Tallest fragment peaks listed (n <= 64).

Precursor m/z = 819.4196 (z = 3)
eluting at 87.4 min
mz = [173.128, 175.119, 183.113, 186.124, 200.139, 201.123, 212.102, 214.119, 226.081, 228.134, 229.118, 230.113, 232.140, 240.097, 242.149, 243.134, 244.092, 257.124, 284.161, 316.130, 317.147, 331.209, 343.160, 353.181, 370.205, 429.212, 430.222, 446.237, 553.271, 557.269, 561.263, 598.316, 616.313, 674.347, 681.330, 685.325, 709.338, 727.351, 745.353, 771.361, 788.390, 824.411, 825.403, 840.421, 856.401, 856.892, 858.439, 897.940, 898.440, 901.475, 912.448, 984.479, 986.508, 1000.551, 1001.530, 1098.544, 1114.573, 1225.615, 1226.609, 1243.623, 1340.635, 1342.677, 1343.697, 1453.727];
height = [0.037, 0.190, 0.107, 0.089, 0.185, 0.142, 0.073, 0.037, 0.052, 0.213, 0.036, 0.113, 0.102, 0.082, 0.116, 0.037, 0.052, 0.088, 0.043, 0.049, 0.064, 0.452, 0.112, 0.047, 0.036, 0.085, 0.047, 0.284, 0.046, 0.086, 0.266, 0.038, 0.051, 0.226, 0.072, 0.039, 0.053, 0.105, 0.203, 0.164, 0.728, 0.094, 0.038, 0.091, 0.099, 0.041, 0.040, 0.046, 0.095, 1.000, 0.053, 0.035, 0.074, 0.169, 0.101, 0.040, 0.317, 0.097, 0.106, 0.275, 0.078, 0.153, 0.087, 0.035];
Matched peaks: 901.48 y8; 788.39 y7; 331.21 y3; 1114.57 b9; 446.24 y4; 1243.62 y11; 561.26 y5; 674.35 y6; 228.13 internal QV; 745.35 b6; 175.12 y1; 200.14 internal QV-CO; 1000.55 y9; 771.36 y7-NH3; 1342.68 b11; 201.12 b2; 242.15 internal LQ; 230.11 internal TQ; 343.16 internal VEN; 183.11 b2-H2O; 1226.61 y11-NH3; 727.35 b6-H2O; 232.14 y2; 1225.62 y11-H2O; 840.42 b7-H2O; 186.12 internal NV-CO; 257.12 internal QQ; 557.27 internal QWEL; 429.21 y4-NH3; 986.51 b8; 212.10 internal TQ-H2O; 317.15 internal STQ; 912.45 y16-NH3^2+; 226.08 internal EN-H2O; 244.09 internal EN; 616.31 b5; 316.13 internal WE; 430.22 b4; 284.16 b3-H2O; 858.44 b7; 173.13 a2; 243.13 internal EL; 214.12 internal NV; 229.12 internal VE; 1453.73 y13-NH3
Best match: ISTQWELQQVENVLNIDDVGR
Estimated probability: 0.99
Chemical formula: C106H170N30O37; Precursor mass error: +1.1 ppm; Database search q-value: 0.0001; From protein: Aminopeptidase (DPMN_193970, A0A9D3Y1E4); Taxon: Dreissena polymorpha; Measured neutral mass: 2455.237 Da; Order taken from the database: I1-S2, T3-Q4

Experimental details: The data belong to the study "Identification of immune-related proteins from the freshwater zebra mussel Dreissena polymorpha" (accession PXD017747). organism=Dreissena polymorpha. Protease: trypsin. Measured on Q Exactive HF.